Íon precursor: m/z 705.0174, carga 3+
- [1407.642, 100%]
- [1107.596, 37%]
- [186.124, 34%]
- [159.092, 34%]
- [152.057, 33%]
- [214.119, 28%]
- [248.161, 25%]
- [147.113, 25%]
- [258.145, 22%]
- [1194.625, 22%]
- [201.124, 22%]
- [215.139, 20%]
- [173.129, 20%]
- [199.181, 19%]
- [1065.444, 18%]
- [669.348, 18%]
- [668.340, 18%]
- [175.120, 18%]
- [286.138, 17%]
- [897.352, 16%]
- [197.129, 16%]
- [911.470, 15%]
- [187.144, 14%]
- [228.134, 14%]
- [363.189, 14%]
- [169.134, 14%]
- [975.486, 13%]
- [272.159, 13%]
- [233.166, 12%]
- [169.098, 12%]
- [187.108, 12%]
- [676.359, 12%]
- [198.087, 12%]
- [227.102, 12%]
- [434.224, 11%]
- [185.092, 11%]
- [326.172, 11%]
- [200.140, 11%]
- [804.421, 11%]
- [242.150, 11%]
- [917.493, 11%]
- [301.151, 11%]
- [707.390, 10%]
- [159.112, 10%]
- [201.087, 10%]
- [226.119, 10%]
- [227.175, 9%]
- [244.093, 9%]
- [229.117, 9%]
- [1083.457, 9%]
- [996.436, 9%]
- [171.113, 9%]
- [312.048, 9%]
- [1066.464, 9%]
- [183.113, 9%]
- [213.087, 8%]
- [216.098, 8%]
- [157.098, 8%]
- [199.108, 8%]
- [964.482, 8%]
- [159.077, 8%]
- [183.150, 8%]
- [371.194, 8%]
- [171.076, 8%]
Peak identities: y(1) +K (147.113), y(2) +T (248.161), y(3) +N[Deamidated] (363.189), y(4) +A (434.224), y(6) +EL (676.359), y(7) +Q (804.421), y(8) +I (917.493), b(2) +VS (187.108), b(8) (897.352), b(9) +V (996.436), b(10) +S (1083.457), b(2)-H2O (169.098), b(10)-H2O (1065.444), a(2) (159.112)
Candidates:
  VSVHDEDDVSLIQELAN[Deamidated]TK	almost certain, 99%
Mods: deamidation on N17
Molecular formula: C89H145N23O36
Calculated monoisotopic mass: 2112.0223 Da
Error: +3.8 ppm
Bond coverage: 11 of 18
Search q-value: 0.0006
Taxon: Mus musculus
Measured neutral mass: 2112.030 Da
Order not shown by the fragments: V1-S2, V3-D8, E14-L15

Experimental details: The origin of the sample is Mus musculus. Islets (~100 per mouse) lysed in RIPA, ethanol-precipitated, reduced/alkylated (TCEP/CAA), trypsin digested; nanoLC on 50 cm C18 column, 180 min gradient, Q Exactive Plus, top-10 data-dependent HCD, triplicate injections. Recorded for this sample: strain: NOD; material: pancreatic islets. Enzyme used for proteolysis: trypsin. Note that fragments of known charge are reported as if singly charged.